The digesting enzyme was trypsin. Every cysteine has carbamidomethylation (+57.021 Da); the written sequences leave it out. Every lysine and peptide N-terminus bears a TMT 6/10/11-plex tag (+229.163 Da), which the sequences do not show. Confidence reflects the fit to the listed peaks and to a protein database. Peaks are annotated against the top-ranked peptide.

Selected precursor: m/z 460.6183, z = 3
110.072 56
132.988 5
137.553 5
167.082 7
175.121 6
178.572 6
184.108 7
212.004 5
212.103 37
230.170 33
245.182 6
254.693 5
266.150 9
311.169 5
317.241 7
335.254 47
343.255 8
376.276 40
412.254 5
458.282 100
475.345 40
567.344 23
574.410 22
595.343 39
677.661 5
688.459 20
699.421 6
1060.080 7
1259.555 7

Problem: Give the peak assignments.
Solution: y1 +K = 376.276; y2 +V = 475.345; y3 +V = 574.410; y4 +N = 688.459; b1 +L = 343.255; b2 +D = 458.282; b3 +H = 595.343; a3 = 567.344; int. PN-28 = 184.108; int. PN = 212.103; int. PNV = 311.169; imm(H) = 110.072; intact tag = 230.170

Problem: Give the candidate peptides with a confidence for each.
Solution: LDHPNVVK
Match confidence: 0.99

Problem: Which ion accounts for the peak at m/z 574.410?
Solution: m/z 574.410 is assigned as y3, that is, the last 3 residues (VVK), charge 1+.

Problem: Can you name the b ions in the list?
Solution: b1, b2 and b3.